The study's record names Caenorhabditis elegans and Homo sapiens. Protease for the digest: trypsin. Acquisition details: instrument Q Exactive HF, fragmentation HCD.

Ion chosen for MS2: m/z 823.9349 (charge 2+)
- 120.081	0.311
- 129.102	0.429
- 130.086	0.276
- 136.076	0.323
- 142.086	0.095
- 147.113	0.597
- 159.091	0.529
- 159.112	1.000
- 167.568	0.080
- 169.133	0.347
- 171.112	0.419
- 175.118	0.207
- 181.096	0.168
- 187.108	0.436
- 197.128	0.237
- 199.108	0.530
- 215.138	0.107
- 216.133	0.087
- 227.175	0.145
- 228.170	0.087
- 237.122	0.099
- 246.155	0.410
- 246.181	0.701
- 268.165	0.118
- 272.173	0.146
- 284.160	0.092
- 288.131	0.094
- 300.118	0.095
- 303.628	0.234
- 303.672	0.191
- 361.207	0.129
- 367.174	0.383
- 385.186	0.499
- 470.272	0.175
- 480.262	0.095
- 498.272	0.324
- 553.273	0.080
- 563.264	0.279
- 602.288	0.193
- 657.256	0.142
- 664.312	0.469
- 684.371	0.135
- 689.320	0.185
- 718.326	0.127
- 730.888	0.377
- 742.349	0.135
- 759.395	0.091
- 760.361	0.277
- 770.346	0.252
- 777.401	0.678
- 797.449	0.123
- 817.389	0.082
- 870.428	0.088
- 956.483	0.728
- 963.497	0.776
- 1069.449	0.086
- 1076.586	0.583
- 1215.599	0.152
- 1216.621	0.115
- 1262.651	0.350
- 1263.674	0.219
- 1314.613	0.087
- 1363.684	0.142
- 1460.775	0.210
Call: SVPTWLK[Carboxymethyl]LTSDDVK [leaning]
Peak identities: a2 at 159.112, y8 at 963.497, y2 at 246.181, y7 at 777.401, y1 at 147.113, y9 at 1076.586, PT internal at 199.108, Imm-W at 159.091, PTW internal at 385.186, y6 at 664.312, b2 at 187.108, y1-H2O at 129.102, PT-CO internal at 171.112, PTW-H2O internal at 367.174, y12++ at 730.888, y10 at 1262.651, VP-CO internal at 169.133, PTWL internal at 498.272, y5 at 563.264, y7-NH3 at 760.361, y1-NH3 at 130.086, VP internal at 197.128, y12 at 1460.775, PT-H2O internal at 181.096, y11 at 1363.684, b6 at 684.371, y3 at 361.207, PTWLK[Carboxymethyl]L internal at 797.449, LT internal at 215.138, TW internal at 288.131, b3 at 284.160, y7-H2O at 759.395, y2-H2O at 228.170, b5-H2O at 553.273